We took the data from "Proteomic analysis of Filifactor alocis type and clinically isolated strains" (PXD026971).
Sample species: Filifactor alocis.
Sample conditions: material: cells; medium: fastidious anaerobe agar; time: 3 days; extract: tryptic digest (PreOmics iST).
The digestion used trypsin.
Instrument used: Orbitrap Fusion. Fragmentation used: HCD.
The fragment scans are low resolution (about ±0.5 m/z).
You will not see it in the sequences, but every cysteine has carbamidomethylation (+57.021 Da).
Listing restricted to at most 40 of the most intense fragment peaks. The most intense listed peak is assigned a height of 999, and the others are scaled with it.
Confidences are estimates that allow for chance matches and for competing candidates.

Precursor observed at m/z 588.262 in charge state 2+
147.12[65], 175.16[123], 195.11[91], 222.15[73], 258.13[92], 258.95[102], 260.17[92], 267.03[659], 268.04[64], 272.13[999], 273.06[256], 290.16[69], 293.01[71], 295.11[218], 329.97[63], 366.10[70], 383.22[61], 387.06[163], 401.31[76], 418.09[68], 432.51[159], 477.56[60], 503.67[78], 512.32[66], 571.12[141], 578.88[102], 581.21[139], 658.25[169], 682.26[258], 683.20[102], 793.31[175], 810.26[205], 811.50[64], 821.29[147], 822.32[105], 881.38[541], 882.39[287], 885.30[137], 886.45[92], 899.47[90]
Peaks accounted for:
  175.16 y1
  267.03 a2
  272.13 y2-H2O
  290.16 y2
  295.11 b2
  366.10 b3
  418.09 y3
  581.21 y4
  682.26 y5
  683.20 y5 isotope
  793.31 y6-NH3
  810.26 y6
  881.38 y7
  882.39 y7 isotope
Proposed peptide: MYAQTYQDR
Conf.: high, 99%
Elemental formula: C50H74N14O17S
Monoisotopic mass: 1174.5077 Da
Explained intensity: 59%
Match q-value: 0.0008
Stretches of unproven order: M1-Y2